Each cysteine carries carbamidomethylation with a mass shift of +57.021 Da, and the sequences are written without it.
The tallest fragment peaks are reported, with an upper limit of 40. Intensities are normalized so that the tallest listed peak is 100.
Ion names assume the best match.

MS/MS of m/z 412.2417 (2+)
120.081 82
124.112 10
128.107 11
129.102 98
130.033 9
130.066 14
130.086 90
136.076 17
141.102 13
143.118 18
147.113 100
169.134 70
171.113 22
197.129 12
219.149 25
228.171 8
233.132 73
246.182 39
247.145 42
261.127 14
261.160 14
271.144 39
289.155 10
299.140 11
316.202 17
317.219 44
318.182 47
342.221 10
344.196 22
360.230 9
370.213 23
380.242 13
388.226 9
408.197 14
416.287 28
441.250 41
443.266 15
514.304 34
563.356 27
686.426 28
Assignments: 147.113 is y1+ +K; 246.182 is y2+ +V; 317.219 is y3+ +A; 416.287 is y4+ +V; 563.356 is y5+ +F; 261.127 is b2+ +M[Oxidation]L; 408.197 is b3+ +F; 129.102 is y1-H2O+; 130.086 is y1-NH3+; 228.171 is y2-H2O+; 197.129 is b2-CH4SO+; 344.196 is b3-CH4SO+; 443.266 is b4-CH4SO+; 514.304 is b5-CH4SO+; 233.132 is a2+; 380.242 is parent-CH4SO++; 143.118 is internal-VA-CO; 171.113 is internal-VA; 219.149 is internal-FV-CO; 247.145 is internal-FV; 261.160 is internal-LF; 318.182 is internal-FVA; 360.230 is internal-LFV; 120.081 is immonium F
Leading candidate: M[Oxidation]LFVAVK, high
Calculated monoisotopic mass: 822.4673 Da; Cleavages seen: 5 of 6; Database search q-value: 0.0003; From protein: peptidylprolyl isomerase (TDE_1658, Q73M52); Residues: 192-198

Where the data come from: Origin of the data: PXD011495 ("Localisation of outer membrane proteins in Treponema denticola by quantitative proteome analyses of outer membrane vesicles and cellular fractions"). The specimen is from Treponema denticola ATCC 35405. SDS-PAGE for 6 min, in-gel trypsin digestion, Orbitrap (Q Exactive) LC-MS/MS, label-free quantification with MaxQuant. Recorded for this sample: strain: ATCC 35405. Proteins were proteolysed with trypsin. The instrument in this experiment was Q Exactive; ions were fragmented by HCD.